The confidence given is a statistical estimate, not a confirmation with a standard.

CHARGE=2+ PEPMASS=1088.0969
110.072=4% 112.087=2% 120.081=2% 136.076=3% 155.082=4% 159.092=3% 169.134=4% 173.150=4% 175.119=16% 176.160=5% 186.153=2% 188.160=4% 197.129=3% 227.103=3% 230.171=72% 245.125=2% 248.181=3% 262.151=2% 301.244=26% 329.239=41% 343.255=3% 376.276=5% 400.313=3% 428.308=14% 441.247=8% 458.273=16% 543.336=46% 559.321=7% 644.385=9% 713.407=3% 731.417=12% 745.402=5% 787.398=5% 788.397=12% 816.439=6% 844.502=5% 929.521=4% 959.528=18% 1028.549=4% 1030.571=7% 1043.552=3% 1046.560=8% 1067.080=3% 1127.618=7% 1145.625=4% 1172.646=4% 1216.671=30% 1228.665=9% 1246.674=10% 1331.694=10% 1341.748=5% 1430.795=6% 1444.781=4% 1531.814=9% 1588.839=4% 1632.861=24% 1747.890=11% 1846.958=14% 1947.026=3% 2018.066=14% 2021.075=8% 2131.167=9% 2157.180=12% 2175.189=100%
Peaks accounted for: 175.12 [y1], 262.15 [y2], 458.27 [y4], 559.32 [y5], 745.40 [y6], 816.44 [y7], 929.52 [y8], 1030.57 [y9], 1216.67 [y11], 1331.69 [y12], 1444.78 [y13], 1531.81 [y14], 1632.86 [y15], 1747.89 [y16], 1846.96 [y17], 329.24 [b1], 428.31 [b2], 543.34 [b3], 644.39 [b4], 731.42 [b5], 844.50 [b6], 959.53 [b7], 1046.56 [b8], 1145.63 [b9], 1246.67 [b10], 1430.80 [b12], 245.13 [y2-NH3], 441.25 [y4-NH3], 713.41 [b5-H2O], 1028.55 [b8-H2O], 1127.62 [b9-H2O], 1228.67 [b10-H2O], 1341.75 [b11-H2O], 301.24 [a1], 400.31 [a2], 2175.19 [prec], 169.13 [int(PV-CO)], 197.13 [int(PV)], 112.09 [imm. R-NH3], 159.09 [imm. W], 230.17 [intact tag]
Match: (+229.16)-VVDTSIDSVTLAWTPVSR 0.99
Modified residues: a TMT 6/10/11-plex tag on the N-terminus | Molecular formula: C94[13C]4H160N23[15N]O31 | Error: +0.3 ppm | Backbone bonds with an ion: 16 of 17 | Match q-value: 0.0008 | Neutral mass: 2174.179 Da | Order taken from the database: P15-V16

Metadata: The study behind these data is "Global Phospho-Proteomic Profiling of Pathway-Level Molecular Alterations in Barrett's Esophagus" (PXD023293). The origin of the sample is Homo sapiens. The sample: material: esophageal biopsy; multiplexed: Barrett's esophagus, paired adjacent normal and non-Barrett's control biopsies. The sample was digested using trypsin. Spectra were acquired on Q Exactive HF-X. The software merged each recognised isotope cluster into one peak at charge 1.